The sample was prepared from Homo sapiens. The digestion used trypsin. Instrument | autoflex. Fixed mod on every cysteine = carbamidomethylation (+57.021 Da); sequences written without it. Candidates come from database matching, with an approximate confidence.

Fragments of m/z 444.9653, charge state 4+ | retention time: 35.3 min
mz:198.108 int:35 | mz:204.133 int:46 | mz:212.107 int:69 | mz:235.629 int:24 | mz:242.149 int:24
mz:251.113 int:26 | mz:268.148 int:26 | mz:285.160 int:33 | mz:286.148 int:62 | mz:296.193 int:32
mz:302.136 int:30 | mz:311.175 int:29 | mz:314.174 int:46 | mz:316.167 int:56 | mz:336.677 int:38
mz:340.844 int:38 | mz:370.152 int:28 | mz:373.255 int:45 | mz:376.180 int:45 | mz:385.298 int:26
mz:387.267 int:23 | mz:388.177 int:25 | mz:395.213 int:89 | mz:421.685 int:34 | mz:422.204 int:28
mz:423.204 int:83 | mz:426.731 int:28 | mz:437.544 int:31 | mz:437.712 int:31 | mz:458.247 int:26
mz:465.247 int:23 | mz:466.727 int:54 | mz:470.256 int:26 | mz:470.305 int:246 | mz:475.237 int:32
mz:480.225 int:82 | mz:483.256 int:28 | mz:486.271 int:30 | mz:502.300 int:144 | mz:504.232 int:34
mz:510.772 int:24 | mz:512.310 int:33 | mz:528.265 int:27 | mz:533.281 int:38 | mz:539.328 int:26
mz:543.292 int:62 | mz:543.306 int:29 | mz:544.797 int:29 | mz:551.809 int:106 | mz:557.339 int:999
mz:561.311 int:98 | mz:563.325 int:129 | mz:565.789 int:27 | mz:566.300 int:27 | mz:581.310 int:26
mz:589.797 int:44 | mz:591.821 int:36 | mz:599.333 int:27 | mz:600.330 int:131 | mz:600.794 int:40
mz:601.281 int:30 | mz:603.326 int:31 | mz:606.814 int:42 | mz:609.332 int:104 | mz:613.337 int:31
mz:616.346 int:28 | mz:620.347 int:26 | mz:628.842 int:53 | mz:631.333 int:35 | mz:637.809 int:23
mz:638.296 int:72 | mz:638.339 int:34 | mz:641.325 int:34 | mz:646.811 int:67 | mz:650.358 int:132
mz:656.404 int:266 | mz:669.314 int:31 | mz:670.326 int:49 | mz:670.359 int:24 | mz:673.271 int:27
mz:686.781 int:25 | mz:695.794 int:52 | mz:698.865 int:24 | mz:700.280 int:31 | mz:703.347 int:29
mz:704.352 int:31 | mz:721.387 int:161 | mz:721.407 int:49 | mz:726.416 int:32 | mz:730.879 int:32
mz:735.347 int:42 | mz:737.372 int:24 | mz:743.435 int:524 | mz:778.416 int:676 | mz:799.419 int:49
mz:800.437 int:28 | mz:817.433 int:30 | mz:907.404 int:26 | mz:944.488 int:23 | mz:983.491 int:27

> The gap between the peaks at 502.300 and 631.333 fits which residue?
Taking the difference yields 129.033, in agreement with glutamate (E), residue mass 129.043.

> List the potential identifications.
REHGPFRS[+79.9663]VEDLVR
Confidence in the match: 0.99

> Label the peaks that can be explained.
212.107 -> b3^2; 286.148 -> b2; 316.167 -> y5^2; 387.267 -> y3; 395.213 -> a3; 423.204 -> b3; 475.237 -> b8-H3PO4^2; 480.225 -> b4; 502.300 -> y4; 551.809 -> y9-H3PO4^2; 600.330 -> y10-H3PO4^2; 600.794 -> y9^2; 613.337 -> y5-H2O; 628.842 -> y11-H3PO4^2; 631.333 -> y5; 646.811 -> b11-H3PO4^2; 669.314 -> y11-NH3^2; 686.781 -> b11-H2O^2; 695.794 -> b11^2; 703.347 -> b12-H3PO4^2; 799.419 -> y7-H3PO4
Probable second peptide in the scan: FSVSPVVR [z=2] - 373.255 -> y3; 470.305 -> y4; 557.339 -> y5; 656.404 -> y6; 743.435 -> y7